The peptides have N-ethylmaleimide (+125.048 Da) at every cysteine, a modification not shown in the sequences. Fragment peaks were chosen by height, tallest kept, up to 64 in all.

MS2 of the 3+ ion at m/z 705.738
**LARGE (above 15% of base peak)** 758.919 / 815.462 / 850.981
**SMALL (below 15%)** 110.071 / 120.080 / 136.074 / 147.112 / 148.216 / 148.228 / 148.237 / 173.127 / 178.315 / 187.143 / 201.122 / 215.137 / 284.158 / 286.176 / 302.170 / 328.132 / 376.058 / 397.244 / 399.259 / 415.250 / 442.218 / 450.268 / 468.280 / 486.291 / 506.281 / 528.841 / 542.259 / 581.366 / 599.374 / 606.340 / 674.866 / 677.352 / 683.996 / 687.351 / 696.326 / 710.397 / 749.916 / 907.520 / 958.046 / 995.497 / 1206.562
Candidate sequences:
1. SLTLALPASSLPTAHRPVQR: 90%
PTMs: none
Molecular formula: C93H159N29O27
Calculated mass: 2114.1960 Da
Matched intensity: 83%
Cleavages seen: 7 of 19
Observed mass: 2114.192 Da
Ions assigned: 674.87 = y12++; 710.40 = y13++; 758.92 = y14++; 815.46 = y15++; 850.98 = y16++; 907.52 = y17++; 958.05 = y18++; 201.12 = b2; 302.17 = b3; 415.25 = b4; 486.29 = b5; 599.37 = b6; 749.92 = y14-H2O++; 284.16 = b3-H2O; 397.24 = b4-H2O; 468.28 = b5-H2O; 581.37 = b6-H2O; 173.13 = a2; 187.14 = int. LT-CO; 215.14 = int. LT; 286.18 = int. TLA; 399.26 = int. LTLA; 110.07 = immonium H

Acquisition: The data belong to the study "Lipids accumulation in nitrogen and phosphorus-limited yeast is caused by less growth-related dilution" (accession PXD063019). Species listed for the study: Yarrowia lipolytica and Rhodotorula toruloides. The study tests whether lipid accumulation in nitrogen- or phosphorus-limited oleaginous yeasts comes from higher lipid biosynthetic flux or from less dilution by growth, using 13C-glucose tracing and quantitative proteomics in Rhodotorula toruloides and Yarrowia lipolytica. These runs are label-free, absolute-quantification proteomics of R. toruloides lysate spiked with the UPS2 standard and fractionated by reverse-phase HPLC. The sample: strain: IFO0880; material: cells; method: label-free data-dependent acquisition, Orbitrap Fusion Lumos. Digestion protease: trypsin. Fragment ions were generated by HCD.